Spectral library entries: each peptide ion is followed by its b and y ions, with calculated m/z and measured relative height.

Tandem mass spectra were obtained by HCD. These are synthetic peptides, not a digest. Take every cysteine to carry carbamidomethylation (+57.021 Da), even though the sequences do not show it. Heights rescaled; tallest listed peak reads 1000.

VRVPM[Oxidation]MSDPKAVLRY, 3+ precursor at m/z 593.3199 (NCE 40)
182.081 / 290 y1
226.653 / 30 b4++
256.177 / 110 b2
300.170 / 50 b5++
338.182 / 60 y2
355.245 / 150 b3
375.237 / 130 y6++
423.763 / 300 y7++
451.266 / 110 y3
550.335 / 210 y4
579.294 / 30 b10++
599.333 / 70 b5
621.372 / 1000 y5
749.467 / 390 y6
846.520 / 160 y7
932.433 / 180 b8
1048.579 / 10 y9

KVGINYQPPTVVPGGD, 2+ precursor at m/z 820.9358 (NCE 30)
191.066 / 10 y2
248.088 / 50 y3
345.140 / 1000 y4
444.209 / 80 y5
675.382 / 20 b6
803.441 / 170 b7
838.430 / 80 y9
900.494 / 20 b8
1098.594 / 20 b10
1197.663 / 80 b11
1296.731 / 250 b12

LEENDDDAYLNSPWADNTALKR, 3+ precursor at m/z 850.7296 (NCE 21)
243.134 / 955 b2
372.177 / 227 b3
486.219 / 91 b4
586.315 / 227 y10++
601.246 / 136 b5
629.831 / 182 y11++
686.852 / 227 y12++
743.394 / 409 y13++
824.926 / 500 y14++
860.444 / 273 y15++
917.958 / 227 y16++
975.471 / 318 y17++
1032.985 / 227 y18++
1090.006 / 455 y19++
1154.527 / 1000 y20++
1171.622 / 45 y10
1219.049 / 136 y21++

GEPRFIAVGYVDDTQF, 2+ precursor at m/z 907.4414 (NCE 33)
166.086 / 130 y1
294.145 / 250 y2
395.193 / 80 y3
435.745 / 90 b8++
440.225 / 20 b4
464.256 / 220 b9++
545.788 / 50 b10++
587.294 / 240 b5
700.378 / 570 b6
724.315 / 30 y6
760.873 / 60 b14++
771.415 / 750 b7
870.483 / 1000 b8
927.505 / 640 b9
1090.568 / 680 b10
1189.636 / 400 b11
1304.663 / 320 b12
1419.690 / 500 b13
1520.738 / 130 b14

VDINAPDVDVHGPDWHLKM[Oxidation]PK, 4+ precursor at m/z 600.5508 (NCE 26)
215.103 / 220 b2
244.166 / 20 y2
328.187 / 50 b3
385.223 / 20 y6++
391.201 / 10 y3
442.230 / 30 b4
454.564 / 20 y11+++
478.263 / 190 y7++
487.587 / 50 y12+++
513.267 / 60 b5
519.296 / 20 y4
558.952 / 50 y14+++
584.303 / 20 y9++
597.294 / 30 y15+++
612.813 / 90 y10++
629.645 / 1000 y16+++
653.324 / 350 y17+++
681.343 / 90 y11++
691.339 / 120 y18+++
729.034 / 80 y19+++
730.877 / 50 y12++
767.376 / 30 y20+++
788.390 / 70 y13++
837.925 / 50 y14++
895.438 / 70 y15++
943.965 / 520 y16++
955.518 / 10 y7
979.483 / 80 y17++
1036.505 / 70 y18++

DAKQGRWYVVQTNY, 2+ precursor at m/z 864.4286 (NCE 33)
182.081 / 687 y1
187.071 / 265 b2
296.124 / 1000 y2
315.166 / 229 b3
397.172 / 361 y3
421.717 / 84 b7++
443.225 / 518 b4
503.249 / 687 b8++
525.230 / 133 y4
552.783 / 904 b9++
602.317 / 301 b10++
656.347 / 868 b6
666.346 / 157 b11++
842.427 / 289 b7

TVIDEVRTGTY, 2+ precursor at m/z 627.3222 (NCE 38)
182.081 / 70 y1
201.123 / 500 b2
283.129 / 30 y2
314.207 / 10 b3
340.150 / 10 y3
429.234 / 20 b4
441.198 / 20 y4
597.299 / 140 y5
696.367 / 430 y6
813.446 / 20 b7
825.410 / 480 y7
940.437 / 800 y8
971.516 / 10 b9
1053.521 / 1000 y9
1152.589 / 20 y10

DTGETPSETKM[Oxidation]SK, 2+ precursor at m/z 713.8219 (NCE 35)
147.113 / 180 y1
217.082 / 260 b2
234.145 / 80 y2
274.103 / 50 b3
381.180 / 120 y3
403.146 / 190 b4
413.702 / 70 y7++
462.229 / 520 y8++
504.194 / 100 b5
509.275 / 50 y4
512.753 / 290 y9++
610.323 / 130 y5
739.365 / 60 y6
826.398 / 170 y7
923.450 / 1000 y8
1024.498 / 160 y9

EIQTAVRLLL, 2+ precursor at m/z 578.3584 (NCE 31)
132.102 / 130 y1
243.134 / 100 b2
245.186 / 100 y2
371.193 / 70 b3
399.727 / 50 b7++
514.371 / 280 y4
613.440 / 410 y5
684.477 / 450 y6
785.524 / 1000 y7
798.447 / 70 b7
911.531 / 130 b8
913.583 / 680 y8
1024.615 / 40 b9

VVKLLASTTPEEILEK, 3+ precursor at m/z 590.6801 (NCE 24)
147.113 / 20 y1
199.144 / 70 b2
276.155 / 20 y2
406.766 / 30 b8++
429.234 / 850 y7++
457.289 / 10 b9++
479.758 / 120 y8++
502.324 / 20 y4
553.407 / 30 b5
570.337 / 110 b11++
624.444 / 50 b6
631.366 / 40 y5
711.476 / 50 b7
760.409 / 50 y6
786.448 / 60 y14++
812.524 / 80 b8
835.982 / 10 y15++
857.461 / 1000 y7
913.572 / 90 b9
958.509 / 80 y8
1059.557 / 20 y9

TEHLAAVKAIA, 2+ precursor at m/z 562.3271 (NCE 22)
203.139 / 70 y2
231.098 / 40 b2
274.176 / 30 y3
368.156 / 220 b3
402.271 / 80 y4
425.743 / 60 b8++
447.282 / 620 y9++
461.261 / 460 b9++
481.241 / 220 b4
501.340 / 60 y5
517.803 / 1000 b10++
552.278 / 140 b5
572.377 / 90 y6
623.315 / 120 b6
643.414 / 280 y7
722.383 / 270 b7
756.498 / 130 y8
850.478 / 90 b8
893.557 / 40 y9
921.515 / 170 b9

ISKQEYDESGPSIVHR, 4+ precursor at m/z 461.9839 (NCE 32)
156.593 / 50 y2++
175.119 / 330 y1
201.123 / 90 b2
206.127 / 80 y3++
236.810 / 40 y6+++
262.669 / 50 y4++
306.185 / 40 y5++
312.178 / 520 y2
329.218 / 10 b3
354.711 / 800 y6++
383.222 / 470 y7++
411.246 / 1000 y3
426.738 / 350 y8++
432.709 / 60 b7++
457.277 / 60 b4
491.259 / 90 y9++
524.330 / 400 y4
548.773 / 150 y10++
548.937 / 40 y14+++
577.948 / 170 y15+++
586.320 / 110 b5
611.362 / 630 y5
630.304 / 60 y11++
694.826 / 60 y12++
708.415 / 500 y6
749.383 / 20 b6
758.855 / 60 y13++
765.437 / 300 y7
852.469 / 210 y8
864.410 / 30 b7
981.511 / 30 y9
993.452 / 10 b8
1080.484 / 10 b9
1096.538 / 30 y10
1137.506 / 30 b10
1259.601 / 10 y11